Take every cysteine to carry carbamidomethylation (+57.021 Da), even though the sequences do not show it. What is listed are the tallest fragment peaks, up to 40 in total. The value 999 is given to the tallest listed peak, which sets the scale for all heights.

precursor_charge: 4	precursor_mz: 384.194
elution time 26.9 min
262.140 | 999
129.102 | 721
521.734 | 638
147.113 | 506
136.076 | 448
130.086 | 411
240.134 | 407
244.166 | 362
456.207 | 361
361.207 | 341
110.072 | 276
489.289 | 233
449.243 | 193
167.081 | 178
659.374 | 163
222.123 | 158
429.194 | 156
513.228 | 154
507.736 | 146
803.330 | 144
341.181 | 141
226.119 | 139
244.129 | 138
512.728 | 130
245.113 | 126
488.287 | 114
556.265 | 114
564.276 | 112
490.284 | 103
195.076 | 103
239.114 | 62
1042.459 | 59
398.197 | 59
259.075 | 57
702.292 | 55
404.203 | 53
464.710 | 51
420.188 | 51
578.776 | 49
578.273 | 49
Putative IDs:
1. EKTDYTHANLVDK (fairly confident, 90%)
PTMs: none; Elemental formula: C66H104N18O24; Theoretical neutral mass: 1532.7471 Da; Matched intensity: 72%; Backbone bonds with an ion: 5 of 12; From protein: LRP2-binding protein (LRP2BP, Q9P2M1); Organism: Homo sapiens; Neutral mass: 1532.747 Da; Stretches of unproven order: E1-Y5, T6-H7, A8-L10
Fragment annotation: 147.113 y1, 262.140 y2, 361.207 y3, 659.374 y6, 449.243 y8²⁺, 129.102 y1-H2O, 130.086 y1-NH3, 244.129 y2-H2O, 245.113 y2-NH3, 240.134 b2-H2O, 341.181 b3-H2O, 456.207 b4-H2O, 429.194 b7-H2O²⁺, 464.710 b8-H2O²⁺, 1042.459 b9-H2O, 521.734 b9-H2O²⁺, 578.273 b10-H2O²⁺, 239.114 internal TH, 110.072 immonium H, 136.076 immonium Y, 578.776 b10-H2O²⁺+i

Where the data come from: The material is from Homo sapiens. enzyme=trypsin. Acquired with HCD fragmentation.